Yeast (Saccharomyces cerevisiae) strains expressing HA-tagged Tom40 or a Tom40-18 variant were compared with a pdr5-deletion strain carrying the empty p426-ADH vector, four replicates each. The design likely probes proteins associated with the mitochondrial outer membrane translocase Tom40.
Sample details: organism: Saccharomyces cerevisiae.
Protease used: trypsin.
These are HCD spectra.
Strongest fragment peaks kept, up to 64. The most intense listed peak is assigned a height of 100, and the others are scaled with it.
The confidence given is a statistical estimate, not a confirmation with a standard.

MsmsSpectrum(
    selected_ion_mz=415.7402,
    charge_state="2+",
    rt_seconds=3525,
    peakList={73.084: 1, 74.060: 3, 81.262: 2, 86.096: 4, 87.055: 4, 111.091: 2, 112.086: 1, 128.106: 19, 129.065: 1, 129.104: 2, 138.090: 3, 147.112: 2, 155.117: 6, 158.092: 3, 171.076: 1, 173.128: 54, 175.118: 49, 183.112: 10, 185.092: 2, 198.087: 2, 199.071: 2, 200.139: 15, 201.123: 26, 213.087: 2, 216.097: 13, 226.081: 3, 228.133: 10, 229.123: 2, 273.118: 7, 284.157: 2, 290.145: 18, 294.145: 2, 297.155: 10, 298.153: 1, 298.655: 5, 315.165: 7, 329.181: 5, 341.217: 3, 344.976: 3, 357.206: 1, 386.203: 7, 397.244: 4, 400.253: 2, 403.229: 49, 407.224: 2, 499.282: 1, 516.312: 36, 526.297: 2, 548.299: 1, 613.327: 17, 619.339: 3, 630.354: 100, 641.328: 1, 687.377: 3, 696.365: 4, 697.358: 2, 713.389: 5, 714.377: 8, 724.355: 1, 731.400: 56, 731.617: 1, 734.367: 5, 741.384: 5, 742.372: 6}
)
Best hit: VTNIIDR
Conf.: 85%
Competing matches: anything else (prob. 15%)
Chemical formula: C35H63N11O12
Calculated mass: 829.4658 Da
Precursor error: +0.1 ppm
Matched intensity: 83%
Bonds covered: 6 of 6
Order taken from the database: none
Explained peaks: {"y1": 175.118, "y2": 290.145, "y3": 403.229, "y4": 516.312, "y5": 630.354, "y6": 731.400, "b2": 201.123, "b3": 315.165, "y1-NH3": 158.092, "y2-NH3": 273.118, "y3-NH3": 386.203, "y4-NH3": 499.282, "y5-NH3": 613.327, "y6-H2O": 713.389, "y6-NH3": 714.377, "b2-H2O": 183.112, "b3-H2O": 297.155, "a2": 173.128, "p-NH3 2+": 407.224, "int TN-H2O": 198.087, "int NI-CO": 200.139, "int TN": 216.097, "int NI": 228.133, "int TNI": 329.181, "int NII": 341.217, "Imm-T": 74.060, "Imm-L/I": 86.096, "Imm-N": 87.055, "Imm-R-NH3": 112.086}